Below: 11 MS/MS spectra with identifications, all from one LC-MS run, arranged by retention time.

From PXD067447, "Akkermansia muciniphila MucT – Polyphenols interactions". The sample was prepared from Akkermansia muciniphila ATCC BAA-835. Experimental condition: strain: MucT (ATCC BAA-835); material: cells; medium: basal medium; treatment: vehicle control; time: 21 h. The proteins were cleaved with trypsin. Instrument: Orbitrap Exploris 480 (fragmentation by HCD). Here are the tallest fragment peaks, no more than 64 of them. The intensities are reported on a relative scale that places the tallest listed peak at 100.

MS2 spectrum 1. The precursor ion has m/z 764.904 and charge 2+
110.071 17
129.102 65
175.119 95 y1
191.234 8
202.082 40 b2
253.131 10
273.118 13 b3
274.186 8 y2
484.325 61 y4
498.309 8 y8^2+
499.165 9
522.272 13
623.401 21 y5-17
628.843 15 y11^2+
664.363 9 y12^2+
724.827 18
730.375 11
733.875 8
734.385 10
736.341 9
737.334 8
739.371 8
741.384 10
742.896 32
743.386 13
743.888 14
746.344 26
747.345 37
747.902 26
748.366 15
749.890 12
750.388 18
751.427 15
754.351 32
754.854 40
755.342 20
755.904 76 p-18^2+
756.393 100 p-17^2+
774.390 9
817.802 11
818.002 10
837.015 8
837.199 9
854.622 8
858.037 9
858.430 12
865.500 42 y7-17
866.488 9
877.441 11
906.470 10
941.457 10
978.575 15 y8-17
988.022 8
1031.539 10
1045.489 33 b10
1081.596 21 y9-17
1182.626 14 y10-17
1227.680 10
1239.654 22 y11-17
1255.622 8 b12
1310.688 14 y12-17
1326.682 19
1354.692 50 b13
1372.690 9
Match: SNAGTCINQRPIVR, strong

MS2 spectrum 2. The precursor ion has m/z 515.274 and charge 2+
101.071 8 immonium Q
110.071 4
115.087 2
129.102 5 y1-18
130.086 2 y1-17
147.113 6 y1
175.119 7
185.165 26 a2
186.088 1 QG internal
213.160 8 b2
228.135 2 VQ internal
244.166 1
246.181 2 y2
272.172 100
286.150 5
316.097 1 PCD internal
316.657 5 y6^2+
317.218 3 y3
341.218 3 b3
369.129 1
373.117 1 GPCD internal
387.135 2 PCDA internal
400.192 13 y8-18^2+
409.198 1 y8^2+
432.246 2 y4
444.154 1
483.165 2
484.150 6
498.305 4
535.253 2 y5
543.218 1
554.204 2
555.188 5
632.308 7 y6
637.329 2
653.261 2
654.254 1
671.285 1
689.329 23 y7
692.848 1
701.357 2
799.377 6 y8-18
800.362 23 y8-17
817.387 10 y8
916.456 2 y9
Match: LVQGPCDAVK, very strong

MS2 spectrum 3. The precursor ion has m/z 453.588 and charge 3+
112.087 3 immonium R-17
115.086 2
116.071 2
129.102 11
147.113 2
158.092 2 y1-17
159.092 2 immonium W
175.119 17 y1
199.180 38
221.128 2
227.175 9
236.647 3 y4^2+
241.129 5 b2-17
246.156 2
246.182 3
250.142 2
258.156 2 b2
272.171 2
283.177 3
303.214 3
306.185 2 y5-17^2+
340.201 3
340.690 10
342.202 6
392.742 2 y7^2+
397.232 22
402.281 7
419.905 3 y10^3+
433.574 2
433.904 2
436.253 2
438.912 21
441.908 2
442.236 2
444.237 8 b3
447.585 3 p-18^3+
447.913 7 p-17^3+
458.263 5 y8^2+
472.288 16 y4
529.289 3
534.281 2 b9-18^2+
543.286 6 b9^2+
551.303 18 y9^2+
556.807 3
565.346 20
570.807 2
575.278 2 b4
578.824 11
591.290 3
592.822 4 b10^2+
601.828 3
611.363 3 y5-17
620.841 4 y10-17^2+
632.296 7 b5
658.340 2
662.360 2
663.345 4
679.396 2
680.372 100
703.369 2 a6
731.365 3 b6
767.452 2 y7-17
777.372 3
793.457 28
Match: TRWMGVRPTVR, very strong
Likely also present: LLDYVKR/2 at m/z 453.77, with b2 227.175, y2 303.214, b3 342.202, y3 402.281, y4 565.346, y5 680.372, y6 793.457

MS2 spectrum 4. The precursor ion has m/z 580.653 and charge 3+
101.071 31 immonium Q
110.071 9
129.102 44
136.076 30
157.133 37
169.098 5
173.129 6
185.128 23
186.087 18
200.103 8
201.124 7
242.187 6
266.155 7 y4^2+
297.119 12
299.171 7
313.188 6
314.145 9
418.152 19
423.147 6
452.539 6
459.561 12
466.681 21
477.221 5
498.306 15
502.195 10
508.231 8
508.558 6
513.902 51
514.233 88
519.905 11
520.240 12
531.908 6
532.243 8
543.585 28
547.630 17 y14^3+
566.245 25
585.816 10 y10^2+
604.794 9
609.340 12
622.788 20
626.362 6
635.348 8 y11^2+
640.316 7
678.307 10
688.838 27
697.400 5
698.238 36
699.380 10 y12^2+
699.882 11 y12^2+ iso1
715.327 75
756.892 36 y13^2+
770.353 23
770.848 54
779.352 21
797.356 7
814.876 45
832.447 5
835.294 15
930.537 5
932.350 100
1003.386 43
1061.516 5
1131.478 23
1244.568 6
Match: VKDQVNLPSIDARER, strong

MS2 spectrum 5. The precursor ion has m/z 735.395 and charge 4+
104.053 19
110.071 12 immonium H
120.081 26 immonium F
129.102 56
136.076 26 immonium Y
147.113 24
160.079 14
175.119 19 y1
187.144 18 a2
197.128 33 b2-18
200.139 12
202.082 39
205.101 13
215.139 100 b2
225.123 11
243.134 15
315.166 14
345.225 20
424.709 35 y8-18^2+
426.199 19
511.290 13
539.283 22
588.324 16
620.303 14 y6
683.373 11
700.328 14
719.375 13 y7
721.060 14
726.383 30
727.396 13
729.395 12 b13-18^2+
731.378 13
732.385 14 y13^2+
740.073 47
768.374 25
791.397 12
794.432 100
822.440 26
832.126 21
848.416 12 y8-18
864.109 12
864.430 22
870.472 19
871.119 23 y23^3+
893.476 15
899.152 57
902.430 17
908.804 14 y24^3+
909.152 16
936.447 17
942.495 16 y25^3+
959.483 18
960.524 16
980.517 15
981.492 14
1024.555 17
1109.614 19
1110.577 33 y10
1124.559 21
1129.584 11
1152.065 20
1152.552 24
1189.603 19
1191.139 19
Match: ITIFGDHTVSIYKPQKPFFVATDGTR, strong

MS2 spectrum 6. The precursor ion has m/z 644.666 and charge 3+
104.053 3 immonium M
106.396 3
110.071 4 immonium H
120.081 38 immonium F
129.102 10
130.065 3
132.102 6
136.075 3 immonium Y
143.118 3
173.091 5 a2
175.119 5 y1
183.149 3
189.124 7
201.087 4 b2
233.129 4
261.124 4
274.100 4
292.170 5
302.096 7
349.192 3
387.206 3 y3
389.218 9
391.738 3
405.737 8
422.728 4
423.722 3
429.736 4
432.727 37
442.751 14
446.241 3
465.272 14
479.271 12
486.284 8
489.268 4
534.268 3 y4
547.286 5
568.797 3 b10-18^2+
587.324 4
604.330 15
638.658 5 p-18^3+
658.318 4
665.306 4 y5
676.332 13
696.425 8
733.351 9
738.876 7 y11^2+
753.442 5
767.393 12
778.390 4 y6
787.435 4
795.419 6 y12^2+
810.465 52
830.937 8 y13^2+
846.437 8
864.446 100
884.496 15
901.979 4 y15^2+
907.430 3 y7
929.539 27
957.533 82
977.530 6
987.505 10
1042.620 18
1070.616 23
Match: EAAALYRLHELMFPDR, very strong
Likely also present: MVRVPIGGFLPYKGTEGL/3 at m/z 645.36, with y1 132.102, y2 189.124, b4 486.284, y6 604.330, b6 696.425, b7 753.442, y7 767.393, b8 810.465, y8 864.446, b9 957.533, y9 977.530, b10 1070.616

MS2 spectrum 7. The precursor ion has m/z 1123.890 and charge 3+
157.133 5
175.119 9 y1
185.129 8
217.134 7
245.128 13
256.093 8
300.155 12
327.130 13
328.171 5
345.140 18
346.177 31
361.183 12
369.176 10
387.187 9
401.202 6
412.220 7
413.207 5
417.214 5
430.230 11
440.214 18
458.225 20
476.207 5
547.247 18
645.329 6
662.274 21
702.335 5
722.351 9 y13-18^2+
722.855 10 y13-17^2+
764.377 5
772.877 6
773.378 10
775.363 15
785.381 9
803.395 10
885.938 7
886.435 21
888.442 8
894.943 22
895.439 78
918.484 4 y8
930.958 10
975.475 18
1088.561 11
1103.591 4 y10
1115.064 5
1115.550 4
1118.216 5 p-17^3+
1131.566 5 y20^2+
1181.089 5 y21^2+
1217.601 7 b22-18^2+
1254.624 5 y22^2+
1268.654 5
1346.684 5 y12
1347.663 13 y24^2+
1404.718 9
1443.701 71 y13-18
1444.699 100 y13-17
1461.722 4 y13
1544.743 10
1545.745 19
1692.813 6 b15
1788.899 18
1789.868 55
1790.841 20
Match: VDSFNIDAFVNGKWVCIDNEGKTIGNQVMR, strong
Likely also present: ALDSAPFTPEELSLIDADADR/2 at m/z 1123.56, with b2 185.129, b3 300.155, y3 361.183, b4 387.187, b5 458.225, y4 476.207, y5 547.247, y6 662.274, y7 775.363, b8 803.395, y8 888.442, y9 975.475, y10 1088.561, y14 1544.743

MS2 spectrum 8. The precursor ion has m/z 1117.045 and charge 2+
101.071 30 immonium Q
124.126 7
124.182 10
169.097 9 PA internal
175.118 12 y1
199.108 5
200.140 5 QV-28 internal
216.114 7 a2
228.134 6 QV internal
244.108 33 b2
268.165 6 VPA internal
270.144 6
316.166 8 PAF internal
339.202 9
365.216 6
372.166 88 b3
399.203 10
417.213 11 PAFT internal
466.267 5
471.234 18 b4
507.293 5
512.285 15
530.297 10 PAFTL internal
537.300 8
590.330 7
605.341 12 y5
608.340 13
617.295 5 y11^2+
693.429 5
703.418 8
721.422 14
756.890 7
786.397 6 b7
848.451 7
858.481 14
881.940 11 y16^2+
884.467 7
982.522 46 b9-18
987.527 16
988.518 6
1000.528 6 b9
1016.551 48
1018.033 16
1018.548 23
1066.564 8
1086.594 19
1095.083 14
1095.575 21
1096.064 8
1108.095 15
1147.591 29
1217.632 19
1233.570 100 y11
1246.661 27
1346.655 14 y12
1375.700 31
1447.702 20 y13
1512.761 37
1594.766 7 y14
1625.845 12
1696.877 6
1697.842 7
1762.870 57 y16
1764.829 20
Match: GWQVPAFTLPANCQDTVVMR, strong
Likely also present: TPAPVAALHEVMPAAFNELVR/2 at m/z 1117.10, with b2 199.108, b3 270.144, b5 466.267, b6 537.300, b7 608.340, b8 721.422, b9 858.481, b10 987.527, y9 1016.551, b11 1086.594, y10 1147.591, b12 1217.632, y11 1246.661, y12 1375.700, y13 1512.761, y14 1625.845, y15 1696.877

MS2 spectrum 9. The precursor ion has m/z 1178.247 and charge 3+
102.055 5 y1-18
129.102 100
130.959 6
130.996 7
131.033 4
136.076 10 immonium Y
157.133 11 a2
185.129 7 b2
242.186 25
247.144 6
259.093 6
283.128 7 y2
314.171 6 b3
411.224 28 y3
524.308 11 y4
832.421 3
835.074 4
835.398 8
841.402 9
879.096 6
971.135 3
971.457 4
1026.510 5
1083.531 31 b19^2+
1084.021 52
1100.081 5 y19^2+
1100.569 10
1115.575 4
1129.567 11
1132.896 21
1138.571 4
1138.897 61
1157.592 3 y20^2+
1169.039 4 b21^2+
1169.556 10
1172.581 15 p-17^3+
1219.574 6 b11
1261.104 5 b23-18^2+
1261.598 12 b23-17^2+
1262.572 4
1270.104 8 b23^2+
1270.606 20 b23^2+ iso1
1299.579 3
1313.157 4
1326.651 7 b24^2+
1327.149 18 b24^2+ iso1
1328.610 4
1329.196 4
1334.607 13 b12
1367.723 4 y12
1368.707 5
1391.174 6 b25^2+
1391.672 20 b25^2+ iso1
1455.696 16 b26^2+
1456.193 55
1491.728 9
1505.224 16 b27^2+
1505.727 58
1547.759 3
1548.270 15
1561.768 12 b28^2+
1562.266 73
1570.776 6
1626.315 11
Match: AIEMGMSTLREDGLRNIYDGNTTIEEVLKYT, strong

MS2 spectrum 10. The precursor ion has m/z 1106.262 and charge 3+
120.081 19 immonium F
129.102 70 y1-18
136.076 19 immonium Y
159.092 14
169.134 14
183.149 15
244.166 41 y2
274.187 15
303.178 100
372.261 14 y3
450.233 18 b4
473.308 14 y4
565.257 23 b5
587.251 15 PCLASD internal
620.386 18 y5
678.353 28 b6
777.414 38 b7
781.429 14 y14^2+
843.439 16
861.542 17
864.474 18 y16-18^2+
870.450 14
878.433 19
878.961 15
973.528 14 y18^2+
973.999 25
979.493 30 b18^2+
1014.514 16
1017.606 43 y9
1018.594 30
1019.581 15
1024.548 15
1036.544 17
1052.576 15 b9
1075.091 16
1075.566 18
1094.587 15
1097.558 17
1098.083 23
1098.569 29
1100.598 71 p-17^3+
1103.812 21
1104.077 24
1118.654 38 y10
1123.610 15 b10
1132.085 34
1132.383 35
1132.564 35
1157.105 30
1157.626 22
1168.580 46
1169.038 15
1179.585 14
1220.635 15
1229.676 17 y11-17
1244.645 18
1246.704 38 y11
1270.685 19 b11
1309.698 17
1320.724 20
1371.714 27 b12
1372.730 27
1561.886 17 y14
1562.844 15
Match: SYKADIVKFAFTPCLASDIQTGVQLFTKPK, very strong

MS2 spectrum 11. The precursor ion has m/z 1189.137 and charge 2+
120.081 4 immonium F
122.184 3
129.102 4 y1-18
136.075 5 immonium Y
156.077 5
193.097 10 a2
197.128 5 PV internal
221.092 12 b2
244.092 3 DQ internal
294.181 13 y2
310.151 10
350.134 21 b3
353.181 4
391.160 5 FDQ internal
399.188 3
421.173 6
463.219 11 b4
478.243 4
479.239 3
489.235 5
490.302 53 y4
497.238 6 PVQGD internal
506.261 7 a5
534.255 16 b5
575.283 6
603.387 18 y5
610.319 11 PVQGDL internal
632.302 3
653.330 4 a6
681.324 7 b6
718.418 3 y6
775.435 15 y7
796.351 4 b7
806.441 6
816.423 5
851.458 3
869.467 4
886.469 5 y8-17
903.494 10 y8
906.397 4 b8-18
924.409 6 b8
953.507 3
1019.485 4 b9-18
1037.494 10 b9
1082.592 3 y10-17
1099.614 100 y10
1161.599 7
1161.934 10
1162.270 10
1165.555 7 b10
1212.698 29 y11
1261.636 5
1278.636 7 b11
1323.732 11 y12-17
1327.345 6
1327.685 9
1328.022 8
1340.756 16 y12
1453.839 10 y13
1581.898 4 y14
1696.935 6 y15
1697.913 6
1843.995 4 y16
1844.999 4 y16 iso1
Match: GYELAFDQLQLPVQGDLPVFK, strong